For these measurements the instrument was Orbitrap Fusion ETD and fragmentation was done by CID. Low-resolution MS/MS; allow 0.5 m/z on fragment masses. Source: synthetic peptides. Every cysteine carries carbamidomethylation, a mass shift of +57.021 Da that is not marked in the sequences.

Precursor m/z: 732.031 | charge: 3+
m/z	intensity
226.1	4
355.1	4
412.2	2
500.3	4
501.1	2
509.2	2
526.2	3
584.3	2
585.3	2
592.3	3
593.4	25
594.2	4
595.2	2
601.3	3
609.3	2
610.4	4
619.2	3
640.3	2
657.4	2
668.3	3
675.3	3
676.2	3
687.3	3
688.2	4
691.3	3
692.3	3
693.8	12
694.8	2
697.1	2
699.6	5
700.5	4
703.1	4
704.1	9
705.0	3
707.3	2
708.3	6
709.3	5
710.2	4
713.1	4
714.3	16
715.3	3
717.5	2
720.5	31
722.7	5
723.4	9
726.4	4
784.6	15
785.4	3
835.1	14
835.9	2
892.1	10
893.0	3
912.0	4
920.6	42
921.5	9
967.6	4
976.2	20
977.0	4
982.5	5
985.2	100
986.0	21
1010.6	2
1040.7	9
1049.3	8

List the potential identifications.
PQEGNTVPGEWPWQASVRR (prob. 99%)

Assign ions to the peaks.
226.1 (b2); 355.1 (b3); 509.2 (b5-NH3); 526.2 (b5); 593.4 (y9^2); 609.3 (b6-H2O); 693.8 (y18-H2O^3); 708.3 (b7-H2O); 784.6 (y13^2); 835.1 (y14^2); 892.1 (y15^2); 920.6 (y16^2); 976.2 (y17-H2O^2); 985.2 (y17^2); 1010.6 (b18^2); 1049.3 (y18^2)